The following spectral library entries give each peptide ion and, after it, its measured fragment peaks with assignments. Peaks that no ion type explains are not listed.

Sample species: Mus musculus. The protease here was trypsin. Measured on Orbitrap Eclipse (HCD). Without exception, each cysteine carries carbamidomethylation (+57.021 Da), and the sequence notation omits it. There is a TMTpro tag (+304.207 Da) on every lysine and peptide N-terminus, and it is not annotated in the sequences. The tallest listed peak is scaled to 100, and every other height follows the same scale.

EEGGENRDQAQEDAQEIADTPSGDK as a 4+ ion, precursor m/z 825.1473
(157.097,8) "int(PS-CO)" / (185.092,8) "int(PS)" / (187.071,7) "int(EG)" /
(200.103,7) "int(QA)" / (217.082,16) "int(DT)" / (258.108,11) "int(QE)" /
(288.119,6) "int(ADT)" / (305.214,18) "intact tag" / (404.230,28) "y5++" /
(434.257,13) "b1" / (444.171,6) "int(AQED)" / (451.319,53) "y1" /
(563.299,8) "b2" / (566.346,15) "y2" / (596.282,14) "b8++" /
(623.368,35) "y3" / (660.311,27) "b9++" / (695.829,36) "b10++" /
(710.400,42) "y4" / (759.858,35) "b11++" / (806.384,7) "b5" /
(807.452,72) "y5" / (873.382,6) "b13-NH3++" / (881.893,100) "b13++" /
(908.502,7) "y6" / (917.411,34) "b14++" / (981.441,41) "b15++" /
(1023.528,5) "y7" / (1037.450,7) "b16-NH3++" / (1045.962,34) "b16++" /
(1195.534,7) "b19++"
Match confidence: 0.99

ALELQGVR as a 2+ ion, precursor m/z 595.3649
(158.092,32) "y1-NH3" / (175.119,91) "y1" / (257.161,9) "y2-NH3" /
(299.172,6) "int(LQG)" / (305.215,20) "intact tag" / (314.182,17) "y3-NH3" /
(331.209,20) "y3" / (348.257,12) "a1" / (376.251,34) "b1" /
(442.241,12) "y4-NH3" / (459.267,10) "y4" / (489.335,29) "b2" /
(555.324,8) "y5-NH3" / (572.351,84) "y5" / (586.360,15) "prec-H2O++" /
(590.383,9) "a3" / (618.378,100) "b3" / (701.393,13) "y6" /
(731.462,43) "b4" / (814.478,26) "y7" / (859.520,22) "b5" /
(916.541,34) "b6"
Match confidence: 0.99

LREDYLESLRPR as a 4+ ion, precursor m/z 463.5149
(112.087,16) "Imm-R-NH3" / (136.076,86) "Imm-Y" / (158.092,12) "y1-NH3" /
(175.119,47) "y1" / (255.145,20) "y2-NH3" / (272.171,45) "y2" /
(305.214,52) "intact tag" / (314.698,56) "y5++" / (379.219,11) "y6++" /
(390.303,14) "a1" / (409.738,100) "b4++" / (418.298,45) "b1" /
(435.760,16) "y7++" / (491.270,34) "b5++" / (517.292,57) "y8++" /
(524.329,18) "y4-NH3" / (547.811,21) "b6++" / (574.805,17) "y9++" /
(611.361,40) "y5-NH3" / (612.331,13) "b7++" / (639.326,15) "y10++" /
(708.864,12) "y11-NH3++" / (740.404,35) "y6-NH3" / (757.430,10) "y6"
Match confidence: 0.99

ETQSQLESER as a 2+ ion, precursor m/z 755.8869
(112.087,7) "Imm-R-NH3" / (158.092,24) "y1-NH3" / (175.119,100) "y1" /
(304.161,11) "y2" / (305.214,18) "intact tag" / (317.145,8) "int(TQS)" /
(329.182,13) "int(SQL)" / (344.156,6) "int(QSQ)" / (374.167,13) "y3-NH3" /
(391.193,65) "y3" / (406.262,13) "a1" / (434.257,34) "b1" /
(445.204,10) "int(TQSQ)" / (502.226,7) "y4-H2O" / (520.236,8) "y4" /
(535.304,24) "b2" / (633.319,17) "y5" / (663.364,17) "b3" /
(732.385,9) "b4-H2O" / (750.395,17) "b4" / (848.410,16) "y7" /
(860.440,7) "b5-H2O" / (878.452,20) "b5" / (976.472,10) "y8" /
(1077.515,48) "y9"
Match confidence: 0.99